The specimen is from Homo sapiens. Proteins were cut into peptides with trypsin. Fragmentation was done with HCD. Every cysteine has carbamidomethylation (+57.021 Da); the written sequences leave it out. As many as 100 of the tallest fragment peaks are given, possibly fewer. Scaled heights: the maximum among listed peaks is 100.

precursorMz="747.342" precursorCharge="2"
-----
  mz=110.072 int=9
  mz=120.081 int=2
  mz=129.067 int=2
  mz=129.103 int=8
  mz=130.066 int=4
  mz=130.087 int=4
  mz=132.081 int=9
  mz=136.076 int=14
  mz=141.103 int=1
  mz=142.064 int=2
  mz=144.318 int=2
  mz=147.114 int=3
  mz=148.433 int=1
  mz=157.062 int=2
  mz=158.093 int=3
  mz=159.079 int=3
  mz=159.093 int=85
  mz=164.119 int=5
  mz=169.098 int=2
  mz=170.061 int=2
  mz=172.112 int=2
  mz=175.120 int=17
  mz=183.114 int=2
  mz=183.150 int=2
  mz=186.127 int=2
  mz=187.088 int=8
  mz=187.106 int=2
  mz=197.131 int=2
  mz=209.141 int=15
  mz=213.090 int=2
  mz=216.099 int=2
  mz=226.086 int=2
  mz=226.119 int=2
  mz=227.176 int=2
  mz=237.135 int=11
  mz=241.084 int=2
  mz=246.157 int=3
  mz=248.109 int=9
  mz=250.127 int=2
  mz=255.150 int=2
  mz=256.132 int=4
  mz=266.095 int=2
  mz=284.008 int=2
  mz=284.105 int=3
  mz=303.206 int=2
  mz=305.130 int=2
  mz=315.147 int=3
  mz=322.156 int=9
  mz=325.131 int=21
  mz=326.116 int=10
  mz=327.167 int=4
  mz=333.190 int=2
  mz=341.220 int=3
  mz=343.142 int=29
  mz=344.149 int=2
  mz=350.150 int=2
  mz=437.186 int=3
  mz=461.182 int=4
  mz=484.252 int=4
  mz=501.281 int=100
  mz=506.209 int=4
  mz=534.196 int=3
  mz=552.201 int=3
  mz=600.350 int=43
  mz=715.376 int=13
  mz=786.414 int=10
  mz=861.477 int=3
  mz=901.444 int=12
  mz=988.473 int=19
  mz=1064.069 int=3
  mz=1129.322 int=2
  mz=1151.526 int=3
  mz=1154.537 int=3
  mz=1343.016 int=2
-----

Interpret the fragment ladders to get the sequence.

The 2+ precursor at m/z 747.342 corresponds to a neutral mass of 1492.669 Da.

y ions, from the C-terminus, starting at water plus a proton (19.018):
y1 175.120: +156.102 = R
y2 246.157: +71.037 = A
y3 333.190: +87.033 = S
y5 501.281: +168.091 = tentatively A + P, order unknown
y6 600.350: +99.069 = V
y7 715.376: +115.026 = D
y8 786.414: +71.038 = A
y9 901.444: +115.030 = D
y10 988.473: +87.029 = S
Taking the last y ion from MH+ leaves 505.20 = unidentified residues

b series, read from the N-terminus, starting from a proton (1.007):
b1 157.062: +156.055 = N with the terminal +42.01
b2 343.142: +186.080 = W
b3 506.209: +163.067 = Y

From these steps alone: [Acetyl]-NWYSDADV(168.091 Da)SAR.

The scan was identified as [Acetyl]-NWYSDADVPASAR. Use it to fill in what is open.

PA accounts for the 168.091 gap (calc. 168.090).
Calculated mass 1492.658 Da; observed 1492.669 Da.

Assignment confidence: 99%
Peak assignments: 129.067 [a1], 136.076 [immonium Y], 141.103 [PA-CO internal], 157.062 [b1], 158.093 [y1-NH3], 159.079 [AS internal], 159.093 [immonium W], 169.098 [PA internal], 175.120 [y1], 197.131 [VP internal], 246.157 [y2], 256.132 [PAS internal], 315.147 [a2], 322.156 [WY-CO internal], 325.131 [b2-H2O], 326.116 [b2-NH3], 327.167 [PASA internal], 333.190 [y3], 343.142 [b2], 350.150 [WY internal], 437.186 [WYS internal], 484.252 [y5-NH3], 501.281 [y5], 506.209 [b3], 600.350 [y6], 715.376 [y7], 786.414 [y8], 901.444 [y9], 988.473 [y10]